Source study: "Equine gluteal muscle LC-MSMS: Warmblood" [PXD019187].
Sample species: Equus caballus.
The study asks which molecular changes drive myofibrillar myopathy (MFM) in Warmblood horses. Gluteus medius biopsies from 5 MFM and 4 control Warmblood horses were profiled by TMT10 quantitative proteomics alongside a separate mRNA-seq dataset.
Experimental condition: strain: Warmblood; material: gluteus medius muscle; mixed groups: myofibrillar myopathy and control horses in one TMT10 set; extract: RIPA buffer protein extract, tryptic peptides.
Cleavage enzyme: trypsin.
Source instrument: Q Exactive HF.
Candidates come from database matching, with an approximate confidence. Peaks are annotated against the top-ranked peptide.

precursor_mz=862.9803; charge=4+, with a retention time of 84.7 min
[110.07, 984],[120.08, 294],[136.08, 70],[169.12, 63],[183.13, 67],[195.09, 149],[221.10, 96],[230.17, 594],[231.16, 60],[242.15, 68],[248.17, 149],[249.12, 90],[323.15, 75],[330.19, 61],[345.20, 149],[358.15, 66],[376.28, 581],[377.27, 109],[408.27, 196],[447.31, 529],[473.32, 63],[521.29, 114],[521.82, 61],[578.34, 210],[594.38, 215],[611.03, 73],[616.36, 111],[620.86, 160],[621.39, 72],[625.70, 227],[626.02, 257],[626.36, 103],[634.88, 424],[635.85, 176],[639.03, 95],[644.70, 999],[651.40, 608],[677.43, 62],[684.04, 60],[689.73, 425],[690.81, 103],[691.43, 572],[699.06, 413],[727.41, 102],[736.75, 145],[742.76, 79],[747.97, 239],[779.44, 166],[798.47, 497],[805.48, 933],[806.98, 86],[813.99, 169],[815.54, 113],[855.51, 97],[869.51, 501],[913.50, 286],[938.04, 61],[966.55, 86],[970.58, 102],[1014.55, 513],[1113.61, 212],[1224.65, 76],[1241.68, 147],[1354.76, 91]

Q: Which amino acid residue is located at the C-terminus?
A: K, that is, lysine.

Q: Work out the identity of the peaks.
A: 376.28 y1; 447.31 y2; 594.38 y3; 651.40 y4; 798.47 y5; 913.50 y6; 1014.55 y7; 1113.61 y8; 1241.68 y9; 1354.76 y10; 345.20 b1; 815.54 b3; 408.27 b3++; 578.34 b6++; 634.88 b7++; 691.43 b8++; 747.97 b9++; 805.48 b10++; 869.51 b11++; 938.04 b12++; 625.70 b12+++; 966.55 b13++; 644.70 b13+++; 699.06 b14+++; 736.75 b15+++; 779.44 b16+++; 1224.65 y9-NH3; 626.36 b7-NH3++; 195.09 int HG; 242.15 int IQ; 323.15 int QHG; 358.15 int HGY; 110.07 immonium H; 120.08 immonium F; 136.08 immonium Y; 230.17 intact tag

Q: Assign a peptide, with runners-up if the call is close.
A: (tmt)-DLK(tmt)PENLLIDQHGYIQVTDFGFAK(tmt)
Estimated confidence: 90%
Alternatives: (tmt)-DLK(tmt)PENLLIDHQGYIQVTDFGFAK(tmt) (confidence 10%)
Another sequence also explains some of the peaks.

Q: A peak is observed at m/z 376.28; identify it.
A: For m/z 376.28, the assignment is y1: the last residue (K), charge 1+.

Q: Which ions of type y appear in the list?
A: y1, y2, y3, y4, y5, y6, y7, y8, y9 and y10.

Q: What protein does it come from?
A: cAMP-dependent protein kinase catalytic subunit alpha (PRKACA, A0A3Q2IEW5), residues 167 to 190.

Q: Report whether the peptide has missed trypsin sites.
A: Zero missed sites.